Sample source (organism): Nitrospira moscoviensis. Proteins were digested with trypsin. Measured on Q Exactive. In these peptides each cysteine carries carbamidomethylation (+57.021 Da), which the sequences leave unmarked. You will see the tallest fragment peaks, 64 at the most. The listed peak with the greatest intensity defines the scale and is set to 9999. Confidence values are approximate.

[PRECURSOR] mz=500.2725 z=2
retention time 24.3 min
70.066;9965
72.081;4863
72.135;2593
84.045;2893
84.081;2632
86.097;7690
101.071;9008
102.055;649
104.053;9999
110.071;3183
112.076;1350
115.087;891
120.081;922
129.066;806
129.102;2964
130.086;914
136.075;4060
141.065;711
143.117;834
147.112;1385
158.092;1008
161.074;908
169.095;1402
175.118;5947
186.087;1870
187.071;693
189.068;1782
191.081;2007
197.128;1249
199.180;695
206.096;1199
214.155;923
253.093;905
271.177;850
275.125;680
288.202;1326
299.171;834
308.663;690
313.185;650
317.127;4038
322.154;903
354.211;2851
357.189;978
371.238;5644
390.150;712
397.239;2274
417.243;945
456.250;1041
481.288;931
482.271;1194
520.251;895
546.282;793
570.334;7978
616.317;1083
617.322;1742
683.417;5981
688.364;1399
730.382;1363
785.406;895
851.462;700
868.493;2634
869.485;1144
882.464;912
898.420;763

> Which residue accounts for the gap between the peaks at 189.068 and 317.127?
The observed gap, 128.059, agrees with the residue mass of glutamine (Q), 128.059.

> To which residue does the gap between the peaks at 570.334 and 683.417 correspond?
Subtraction gives 113.083, which matches the residue mass of leucine or isoleucine (L/I) (113.084).

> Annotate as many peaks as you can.
175.118 y(1) +R | 371.238 y(3) +PV | 570.334 y(5) +AQ | 683.417 y(6) +L | 868.493 y(8) +GQ | 189.068 b(2) +MG | 317.127 b(3) +Q | 158.092 y(1)-17 | 354.211 y(3)-17 | 481.288 y(4)-18 | 482.271 y(4)-17 | 851.462 y(8)-17 | 161.074 a(2) | 186.087 int GQ | 197.128 int PV | 299.171 int GQL | 313.185 int QLA | 70.066 immonium P | 72.081 immonium V | 84.045 immonium Q-17 | 86.097 immonium L/I | 101.071 immonium Q | 104.053 immonium M

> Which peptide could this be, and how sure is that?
{"MGQLAQPVR": "high"}
Apparently also in the isolation window: ILHHDPPAAEEIR [z=3] - 288.202 y(2) | 417.243 y(3) | 546.282 y(4) | 616.317 b(5) | 617.322 y(5) | 688.364 y(6) | 882.464 y(8)